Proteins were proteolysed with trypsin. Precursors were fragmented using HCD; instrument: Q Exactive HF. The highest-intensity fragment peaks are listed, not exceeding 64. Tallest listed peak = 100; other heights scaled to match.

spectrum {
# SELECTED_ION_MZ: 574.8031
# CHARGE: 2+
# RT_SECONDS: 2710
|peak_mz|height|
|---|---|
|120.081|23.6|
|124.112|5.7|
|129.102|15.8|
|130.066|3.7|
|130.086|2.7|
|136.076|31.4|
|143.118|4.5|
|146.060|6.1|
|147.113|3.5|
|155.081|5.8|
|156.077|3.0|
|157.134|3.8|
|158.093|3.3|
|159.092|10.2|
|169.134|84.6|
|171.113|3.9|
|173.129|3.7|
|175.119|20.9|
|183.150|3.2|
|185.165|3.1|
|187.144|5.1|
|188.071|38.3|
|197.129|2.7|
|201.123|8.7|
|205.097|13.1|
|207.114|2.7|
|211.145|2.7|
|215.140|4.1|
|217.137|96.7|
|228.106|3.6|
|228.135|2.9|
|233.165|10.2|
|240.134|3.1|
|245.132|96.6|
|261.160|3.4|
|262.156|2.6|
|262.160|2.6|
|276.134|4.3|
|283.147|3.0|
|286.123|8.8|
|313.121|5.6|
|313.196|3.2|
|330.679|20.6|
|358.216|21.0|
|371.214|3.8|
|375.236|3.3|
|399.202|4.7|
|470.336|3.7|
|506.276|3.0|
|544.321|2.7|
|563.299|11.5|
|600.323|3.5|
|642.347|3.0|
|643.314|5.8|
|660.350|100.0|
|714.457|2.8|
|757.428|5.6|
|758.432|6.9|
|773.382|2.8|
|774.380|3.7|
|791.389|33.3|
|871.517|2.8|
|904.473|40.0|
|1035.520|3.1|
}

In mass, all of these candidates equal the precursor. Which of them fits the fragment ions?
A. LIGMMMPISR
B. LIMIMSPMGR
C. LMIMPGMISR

Option: C; peptide: LMIMPGMISR. Ion matches (b and y): 5 for A, 4 for B and 12 for C.

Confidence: 99%
Ion assignments: 155.08 -> internal PG, 158.09 -> y1-NH3, 173.13 -> internal IS-CO, 175.12 -> y1, 201.12 -> internal IS, 217.14 -> a2, 245.13 -> b2, 286.12 -> internal MPG, 330.68 -> y6²⁺, 358.22 -> b3, 375.24 -> y3, 506.28 -> y4, 563.30 -> y5, 660.35 -> y6, 773.38 -> y7-H2O, 774.38 -> b7, 791.39 -> y7, 904.47 -> y8, 1035.52 -> y9